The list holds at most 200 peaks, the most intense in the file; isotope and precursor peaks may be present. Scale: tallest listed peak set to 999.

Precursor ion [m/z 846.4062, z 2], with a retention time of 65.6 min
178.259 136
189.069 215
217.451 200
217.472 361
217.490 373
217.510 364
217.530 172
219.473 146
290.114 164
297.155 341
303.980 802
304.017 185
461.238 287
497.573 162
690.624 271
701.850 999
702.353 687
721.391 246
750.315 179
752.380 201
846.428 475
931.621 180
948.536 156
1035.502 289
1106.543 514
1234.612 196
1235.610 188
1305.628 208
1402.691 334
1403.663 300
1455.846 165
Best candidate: GMTPAQADAQFLENAK
Confidence: 0.99
PTMs: none
Calculated monoisotopic mass: 1690.7985 Da
Mass error: -0.4 ppm
Bonds covered: 8 of 15
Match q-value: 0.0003
From protein: Band 4.1-like protein 2 isoform X1 (wu:fi46h04, A0AC58I782)
Location: 404-419
Measured neutral mass: 1690.798 Da
Order taken from the database: G1-M2, D8-Q10, F11-L12, E13-K16
Peak identities: 189.07: b2, 290.11: b3, 297.16: int(PAQ), 461.24: y4, 701.85: y13++, 702.35: y13++ 13C, 721.39: y6, 752.38: y14++, 1035.50: y9, 1106.54: y10, 1234.61: y11, 1235.61: y11 13C, 1305.63: y12, 1402.69: y13

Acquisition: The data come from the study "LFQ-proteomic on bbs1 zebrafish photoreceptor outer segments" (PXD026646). organism=Danio rerio. Sample conditions: material: photoreceptor outer segments (retina); genotype: wild type sibling; time: adult, 5 months; extract: sucrose gradient enriched outer segments. Proteins were cut into peptides with trypsin. Peptides were fragmented with HCD and the spectra were recorded on Q Exactive HF.